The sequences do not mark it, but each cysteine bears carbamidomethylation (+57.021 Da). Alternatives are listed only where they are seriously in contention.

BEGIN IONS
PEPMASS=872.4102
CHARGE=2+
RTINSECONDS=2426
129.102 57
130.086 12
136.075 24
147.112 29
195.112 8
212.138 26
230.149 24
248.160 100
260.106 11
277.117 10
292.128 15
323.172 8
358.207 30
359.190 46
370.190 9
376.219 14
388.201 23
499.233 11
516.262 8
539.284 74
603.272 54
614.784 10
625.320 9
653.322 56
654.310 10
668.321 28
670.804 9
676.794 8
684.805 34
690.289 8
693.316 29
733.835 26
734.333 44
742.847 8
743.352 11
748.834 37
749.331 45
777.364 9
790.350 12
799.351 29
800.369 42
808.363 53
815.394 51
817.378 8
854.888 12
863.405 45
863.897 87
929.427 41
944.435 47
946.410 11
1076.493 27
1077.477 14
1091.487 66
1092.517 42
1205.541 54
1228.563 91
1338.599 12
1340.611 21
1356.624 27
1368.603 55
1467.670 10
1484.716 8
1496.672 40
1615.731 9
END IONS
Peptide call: KMQQHFEFEYQTK - 0.99
Modified residues: none
Calculated monoisotopic mass: 1742.8086 Da
Precursor error: -1.6 ppm
Cleavages seen: 12 of 12
From protein: Asparagine synthetase [glutamine-hydrolyzing] (ASNS, P08243)
Location: 83-95
Neutral mass: 1742.806 Da
Order not fixed by the main ion series: none
Interpreted peaks:
* 129.102 = y1-H2O
* 130.086 = y1-NH3
* 136.075 = imm. Y
* 147.112 = y1
* 230.149 = y2-H2O
* 248.160 = y2
* 260.106 = internal MQ
* 277.117 = internal FE
* 292.128 = internal YQ
* 358.207 = y3-H2O
* 359.190 = y3-NH3
* 370.190 = b3-H2O
* 376.219 = y3
* 388.201 = b3
* 499.233 = b4-NH3
* 516.262 = b4
* 539.284 = y4
* 603.272 = b9(2+)
* 614.784 = y9(2+)
* 625.320 = a5
* 653.322 = b5
* 668.321 = y5
* 684.805 = b10(2+)
* 733.835 = y11-H2O(2+)
* 734.333 = y11-NH3(2+)
* 742.847 = y11(2+)
* 743.352 = y11(2+)+i
* 748.834 = b11(2+)
* 749.331 = b11(2+)+i
* 790.350 = b12-H2O(2+)
* 799.351 = b12(2+)
* 808.363 = y12(2+)
* 815.394 = y6
* 863.405 = precursor-H2O(2+)
* 863.897 = precursor-NH3(2+)
* 929.427 = b7
* 944.435 = y7
* 1076.493 = b8
* 1091.487 = y8
* 1205.541 = b9
* 1228.563 = y9
* 1338.599 = y10-H2O
* 1340.611 = a10
* 1356.624 = y10
* 1368.603 = b10
* 1467.670 = y11-NH3
* 1496.672 = b11
* 1615.731 = y12

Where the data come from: The biological material was derived from Homo sapiens. Protease: trypsin. MS/MS fragmentation: HCD.